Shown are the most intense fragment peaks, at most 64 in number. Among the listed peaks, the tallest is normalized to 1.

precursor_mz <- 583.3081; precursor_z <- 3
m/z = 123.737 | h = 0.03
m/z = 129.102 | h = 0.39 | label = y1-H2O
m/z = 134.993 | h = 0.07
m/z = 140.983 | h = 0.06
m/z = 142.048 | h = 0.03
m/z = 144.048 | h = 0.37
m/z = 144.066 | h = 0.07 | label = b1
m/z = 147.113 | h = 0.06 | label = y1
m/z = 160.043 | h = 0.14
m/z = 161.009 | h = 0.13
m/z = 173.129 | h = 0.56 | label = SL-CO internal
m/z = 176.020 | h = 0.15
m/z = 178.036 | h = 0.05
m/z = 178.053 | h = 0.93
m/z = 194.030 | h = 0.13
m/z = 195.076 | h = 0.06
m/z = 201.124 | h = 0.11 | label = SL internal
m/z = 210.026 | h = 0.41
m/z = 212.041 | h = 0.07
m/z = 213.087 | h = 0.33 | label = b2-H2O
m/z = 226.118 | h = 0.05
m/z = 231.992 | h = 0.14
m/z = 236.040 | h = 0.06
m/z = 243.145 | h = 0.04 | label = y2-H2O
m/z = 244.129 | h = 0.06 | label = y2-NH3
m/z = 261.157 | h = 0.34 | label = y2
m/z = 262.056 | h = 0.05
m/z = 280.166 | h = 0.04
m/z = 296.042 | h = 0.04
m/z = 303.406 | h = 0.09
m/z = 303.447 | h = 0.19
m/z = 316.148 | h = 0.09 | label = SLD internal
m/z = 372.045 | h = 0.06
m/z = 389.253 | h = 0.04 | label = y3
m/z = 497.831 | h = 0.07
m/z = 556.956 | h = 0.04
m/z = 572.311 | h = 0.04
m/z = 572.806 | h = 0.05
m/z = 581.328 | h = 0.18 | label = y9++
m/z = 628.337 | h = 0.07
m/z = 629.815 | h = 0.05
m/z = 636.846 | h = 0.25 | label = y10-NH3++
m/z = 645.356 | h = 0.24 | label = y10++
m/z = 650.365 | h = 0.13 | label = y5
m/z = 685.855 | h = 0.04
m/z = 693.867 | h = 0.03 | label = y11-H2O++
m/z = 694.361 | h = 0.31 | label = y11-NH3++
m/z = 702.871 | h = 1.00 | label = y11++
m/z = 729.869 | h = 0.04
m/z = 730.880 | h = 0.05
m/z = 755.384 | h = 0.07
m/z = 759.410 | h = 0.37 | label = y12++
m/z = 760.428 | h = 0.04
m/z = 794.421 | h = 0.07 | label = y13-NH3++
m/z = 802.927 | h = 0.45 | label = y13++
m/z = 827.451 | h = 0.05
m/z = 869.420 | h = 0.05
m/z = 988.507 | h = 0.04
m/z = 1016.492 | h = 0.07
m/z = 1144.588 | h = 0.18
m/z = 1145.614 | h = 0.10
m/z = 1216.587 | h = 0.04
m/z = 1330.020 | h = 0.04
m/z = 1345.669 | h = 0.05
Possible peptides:
* [Acetyl]-TSLDQNRLQNFKNK	99%
Monoisotopic mass: 1746.9013 Da | Error: +0.7 ppm | Matched intensity: 53% | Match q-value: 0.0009 | Neutral mass: 1746.902 Da | Order taken from the database: N6-Q9, N10-F11

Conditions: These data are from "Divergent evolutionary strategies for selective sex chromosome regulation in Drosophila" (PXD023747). Sample from Drosophila virilis. Recorded for this sample: treatment: FLAG-only control pull-down; extract: anti-FLAG affinity purification, on-bead tryptic digest. Digestion was done with trypsin. MS/MS on Q Exactive HF, fragmentation by HCD.